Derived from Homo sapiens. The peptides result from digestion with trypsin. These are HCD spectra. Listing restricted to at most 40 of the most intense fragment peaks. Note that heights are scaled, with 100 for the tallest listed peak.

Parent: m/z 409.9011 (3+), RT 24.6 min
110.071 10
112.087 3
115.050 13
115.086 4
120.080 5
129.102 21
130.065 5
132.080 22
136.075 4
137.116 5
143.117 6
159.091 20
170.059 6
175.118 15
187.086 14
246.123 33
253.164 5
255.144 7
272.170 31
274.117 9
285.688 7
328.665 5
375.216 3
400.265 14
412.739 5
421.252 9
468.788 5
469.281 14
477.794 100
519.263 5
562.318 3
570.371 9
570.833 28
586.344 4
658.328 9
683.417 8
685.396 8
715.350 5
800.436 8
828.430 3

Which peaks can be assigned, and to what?
175.118: y1 +R, 272.170: y2 +P, 400.265: y3 +K, 570.371: y5 +GL, 285.688: y5++, 685.396: y6 +D, 421.252: y7++ +R, 477.794: y8++ +L, 570.833: y9++ +W, 274.117: b2 +SW, 658.328: b5 +LRD, 715.350: b6 +G, 828.430: b7 +L, 255.144: y2-NH3, 412.739: y7-NH3++, 468.788: y8-H2O++, 469.281: y8-NH3++, 562.318: y9-NH3++, 246.123: a2, 800.436: a7, 112.087: imm R-NH3, 159.091: imm W

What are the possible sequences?
  SWLRDGLKPR: secure, 99%